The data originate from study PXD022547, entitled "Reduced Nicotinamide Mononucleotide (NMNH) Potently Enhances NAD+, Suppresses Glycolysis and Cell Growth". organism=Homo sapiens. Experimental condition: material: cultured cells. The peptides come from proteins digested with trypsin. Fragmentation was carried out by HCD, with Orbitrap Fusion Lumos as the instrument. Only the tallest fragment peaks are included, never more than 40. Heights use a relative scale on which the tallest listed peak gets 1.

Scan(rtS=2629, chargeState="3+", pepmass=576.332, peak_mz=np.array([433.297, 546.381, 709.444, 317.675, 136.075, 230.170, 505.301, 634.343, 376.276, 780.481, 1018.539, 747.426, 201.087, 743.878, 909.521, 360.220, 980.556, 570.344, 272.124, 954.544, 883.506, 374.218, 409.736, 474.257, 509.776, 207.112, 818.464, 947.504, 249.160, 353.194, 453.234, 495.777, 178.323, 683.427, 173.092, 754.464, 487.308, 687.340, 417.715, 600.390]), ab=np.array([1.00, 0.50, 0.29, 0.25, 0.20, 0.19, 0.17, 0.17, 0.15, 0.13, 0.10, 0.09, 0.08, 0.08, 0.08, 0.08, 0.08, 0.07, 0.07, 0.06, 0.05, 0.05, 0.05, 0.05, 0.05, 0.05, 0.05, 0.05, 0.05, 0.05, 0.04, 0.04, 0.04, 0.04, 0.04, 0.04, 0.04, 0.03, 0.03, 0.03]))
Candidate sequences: {"M(ox)K(tmt)EIAEAYLGK(tmt)": "secure"}
Elemental formula: C72[13C]8H133N15[15N]2O22S; Bond coverage: 9 of 10; Protein: Heat shock cognate 71 kDa protein (HSPA8, P11142); Protein positions: 127-137; Observed mass: 1725.974 Da; Order not shown by the fragments: M1-K2
Annotation:
433.297,y2
546.381,y3
709.444,y4
317.675,b3^2+
136.075,immonium Y
230.170,whole tag
505.301,b2
634.343,b3
376.276,y1
780.481,y5
1018.539,b7
747.426,b4
201.087,internal AE
909.521,y6
980.556,y7
570.344,b3-CH4SO
272.124,internal AEA
954.544,b7-CH4SO
883.506,b6-CH4SO
374.218,b4^2+
409.736,b5^2+
474.257,b6^2+
509.776,b7^2+
818.464,b5
947.504,b6
683.427,b4-CH4SO
173.092,internal AE-CO
754.464,b5-CH4SO
487.308,internal K(tmt)E
600.390,internal K(tmt)EI